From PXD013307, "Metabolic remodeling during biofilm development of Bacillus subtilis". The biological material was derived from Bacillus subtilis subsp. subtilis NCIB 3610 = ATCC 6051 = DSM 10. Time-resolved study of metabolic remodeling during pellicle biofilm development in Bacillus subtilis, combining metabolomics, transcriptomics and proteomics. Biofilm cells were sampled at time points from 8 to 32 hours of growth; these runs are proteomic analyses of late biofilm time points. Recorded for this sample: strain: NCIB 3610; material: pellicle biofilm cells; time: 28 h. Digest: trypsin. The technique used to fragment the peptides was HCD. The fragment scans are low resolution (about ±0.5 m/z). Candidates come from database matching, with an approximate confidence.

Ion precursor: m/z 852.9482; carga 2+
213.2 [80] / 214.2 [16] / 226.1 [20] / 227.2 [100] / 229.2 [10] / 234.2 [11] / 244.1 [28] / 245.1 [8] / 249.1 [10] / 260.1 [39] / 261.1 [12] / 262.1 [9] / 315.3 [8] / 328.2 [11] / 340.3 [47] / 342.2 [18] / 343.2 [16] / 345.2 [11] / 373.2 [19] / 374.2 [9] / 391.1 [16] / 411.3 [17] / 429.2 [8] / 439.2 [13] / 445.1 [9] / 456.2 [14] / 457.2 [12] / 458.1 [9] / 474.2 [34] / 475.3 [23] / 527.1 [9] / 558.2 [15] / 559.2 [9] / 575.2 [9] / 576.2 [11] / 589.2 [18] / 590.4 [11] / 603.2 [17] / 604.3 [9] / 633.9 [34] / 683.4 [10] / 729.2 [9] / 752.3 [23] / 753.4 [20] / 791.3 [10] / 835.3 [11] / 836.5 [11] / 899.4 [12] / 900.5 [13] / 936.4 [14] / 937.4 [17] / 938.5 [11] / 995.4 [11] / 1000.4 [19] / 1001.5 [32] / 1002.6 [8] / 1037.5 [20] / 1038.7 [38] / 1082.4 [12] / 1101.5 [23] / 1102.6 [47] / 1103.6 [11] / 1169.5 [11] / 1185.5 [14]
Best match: LLIVPSSGFGMSGHFR (99%)
PTMs: none
Chemical formula: C78H121N21O20S
Calculated mass: 1703.8817 Da
Precursor error: +0.1 ppm
Bond coverage: 8 of 15
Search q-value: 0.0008
Protein: Putative aspartate aminotransferase YhdR (yhdR, O07587)
Position in protein: 353-368
Precursor neutral mass: 1703.882 Da
Stretches of unproven order: G8-F9, G10-M11, S12-R16
Peak identities: b2 = 227.2, b3 = 340.3, a4 = 411.3, b4 = 439.2, y5 = 603.2, y12(2+) = 633.9, y7 = 791.3, y9 = 995.4, y10 = 1082.4, b11 = 1102.6, b11 13C = 1103.6, y11 = 1169.5